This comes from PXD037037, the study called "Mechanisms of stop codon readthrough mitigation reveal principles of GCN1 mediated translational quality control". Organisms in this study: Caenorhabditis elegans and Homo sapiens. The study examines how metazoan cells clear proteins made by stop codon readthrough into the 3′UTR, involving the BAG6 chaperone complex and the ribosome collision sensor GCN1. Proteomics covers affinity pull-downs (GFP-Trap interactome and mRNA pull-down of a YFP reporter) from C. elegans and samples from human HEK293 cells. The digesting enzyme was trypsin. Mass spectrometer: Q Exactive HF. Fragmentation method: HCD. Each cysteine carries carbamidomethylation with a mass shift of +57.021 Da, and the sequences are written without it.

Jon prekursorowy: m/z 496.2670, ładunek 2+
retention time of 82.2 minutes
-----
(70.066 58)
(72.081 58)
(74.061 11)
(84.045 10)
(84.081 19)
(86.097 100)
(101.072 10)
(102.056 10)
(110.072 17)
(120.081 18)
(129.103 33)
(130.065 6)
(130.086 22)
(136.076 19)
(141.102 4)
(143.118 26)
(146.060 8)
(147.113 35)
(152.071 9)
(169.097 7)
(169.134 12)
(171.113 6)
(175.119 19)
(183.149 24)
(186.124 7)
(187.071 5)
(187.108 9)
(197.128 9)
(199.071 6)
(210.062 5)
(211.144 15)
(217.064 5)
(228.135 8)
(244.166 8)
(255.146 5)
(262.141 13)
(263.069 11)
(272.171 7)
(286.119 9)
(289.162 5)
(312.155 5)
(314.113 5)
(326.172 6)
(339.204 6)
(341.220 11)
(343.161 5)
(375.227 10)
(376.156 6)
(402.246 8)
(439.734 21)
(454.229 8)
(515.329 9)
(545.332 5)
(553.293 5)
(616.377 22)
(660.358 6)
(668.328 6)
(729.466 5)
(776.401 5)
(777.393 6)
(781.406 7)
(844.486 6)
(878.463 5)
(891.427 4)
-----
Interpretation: M(ox)DLTLLNR
P(correct): 99%
Elemental formula: C41H74N12O14S
Share of listed intensity explained: 26%
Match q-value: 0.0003
From protein: Pre-mRNA-splicing factor 8 homolog (prp-8, P34369)
Position in protein: 980-987
Species: Caenorhabditis elegans
Neutral mass: 990.519 Da
Annotated peaks:
L/I immonium 86.097
y5+ 616.377
y1+ 175.119
b2+ 263.069
internal LLN 341.220
T immonium 74.061
y4+ 515.329
y3+ 402.246
b2-CH4SO+ 199.071
b3+ 376.156
y7+ 844.486
y6+ 729.466
b3-CH4SO+ 312.155
y2+ 289.162